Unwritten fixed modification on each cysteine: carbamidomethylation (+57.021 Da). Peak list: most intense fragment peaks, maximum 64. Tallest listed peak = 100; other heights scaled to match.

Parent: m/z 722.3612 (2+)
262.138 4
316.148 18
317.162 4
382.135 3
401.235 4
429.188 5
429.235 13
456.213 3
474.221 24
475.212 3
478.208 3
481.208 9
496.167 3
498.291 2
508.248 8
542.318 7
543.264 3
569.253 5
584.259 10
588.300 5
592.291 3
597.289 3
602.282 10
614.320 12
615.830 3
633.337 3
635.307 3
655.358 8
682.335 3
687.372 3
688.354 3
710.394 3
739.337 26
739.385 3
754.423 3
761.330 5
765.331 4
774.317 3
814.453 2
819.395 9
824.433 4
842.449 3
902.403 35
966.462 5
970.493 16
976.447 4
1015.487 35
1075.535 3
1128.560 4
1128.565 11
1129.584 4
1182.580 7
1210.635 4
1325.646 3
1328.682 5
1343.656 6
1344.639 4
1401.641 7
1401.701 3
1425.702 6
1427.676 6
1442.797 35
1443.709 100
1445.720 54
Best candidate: TDVILYHQPDDK (0.99)
Formula: C64H98N16O22
Theoretical neutral mass: 1442.7042 Da
Error: +2.6 ppm
Taxon: Mus musculus
Measured neutral mass: 1442.708 Da
Order taken from the database: T1-D2, P9-D10, D11-K12
Explained peaks: [(262.138, "y2"), (474.221, "y4"), (602.282, "y5"), (739.337, "y6"), (902.403, "y7"), (1015.487, "y8"), (508.248, "y8++"), (1128.565, "y9"), (614.320, "y10++"), (316.148, "b3"), (429.235, "b4"), (542.318, "b5"), (842.449, "b7"), (970.493, "b8"), (1182.580, "b10"), (456.213, "y4-H2O"), (584.259, "y5-H2O"), (1325.646, "y11-NH3"), (687.372, "b6-H2O"), (824.433, "b7-H2O"), (1443.709, "p"), (429.188, "int. YHQ"), (478.208, "int. HQPD")]

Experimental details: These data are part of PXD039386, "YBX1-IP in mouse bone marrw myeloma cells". The material is from Mus musculus. The digest was prepared with trypsin. MS/MS on Q Exactive HF, fragmentation by CID.